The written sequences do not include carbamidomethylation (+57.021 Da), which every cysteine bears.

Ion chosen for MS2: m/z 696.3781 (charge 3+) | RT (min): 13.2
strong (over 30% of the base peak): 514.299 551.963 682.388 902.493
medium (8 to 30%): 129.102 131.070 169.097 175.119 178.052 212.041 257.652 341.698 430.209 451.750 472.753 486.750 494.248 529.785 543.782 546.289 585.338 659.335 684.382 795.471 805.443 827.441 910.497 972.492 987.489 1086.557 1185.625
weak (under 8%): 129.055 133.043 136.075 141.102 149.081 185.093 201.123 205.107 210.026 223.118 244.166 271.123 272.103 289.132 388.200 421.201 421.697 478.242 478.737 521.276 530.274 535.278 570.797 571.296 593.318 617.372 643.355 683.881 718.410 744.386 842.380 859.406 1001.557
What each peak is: y2 at 244.166, y7 at 718.410, y8 at 805.443, y9 at 902.493, y9++ at 451.750, y10 at 1001.557, b4 at 530.274, b5 at 643.355, b8 at 987.489, b8++ at 494.248, b9 at 1086.557, b9++ at 543.782, b10 at 1185.625, b10++ at 593.318, y1-H2O at 129.102, imm Y at 136.075
Call: KTHYLTQDVVPSTSASKPK
ID confidence: secure, 99%
PTMs: none | Chemical formula: C92H151N25O30 | Calculated mass: 2086.1059 Da | Share of listed intensity explained: 33% | Measured neutral mass: 2086.112 Da | Residues the ladder does not order: K1-Y4, T6-D8, T13-K17, P18-K19

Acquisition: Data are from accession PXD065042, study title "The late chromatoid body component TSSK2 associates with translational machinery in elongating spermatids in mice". Material from Mus musculus was analysed. The sample: strain: C57BL/6; material: testis lysate; treatment: anti-TSSK2 immunoprecipitation; extract: co-immunoprecipitation on Protein G beads. Peptides were produced with trypsin as the protease. The fragmentation method was HCD, and the measurements were made on Q Exactive HF.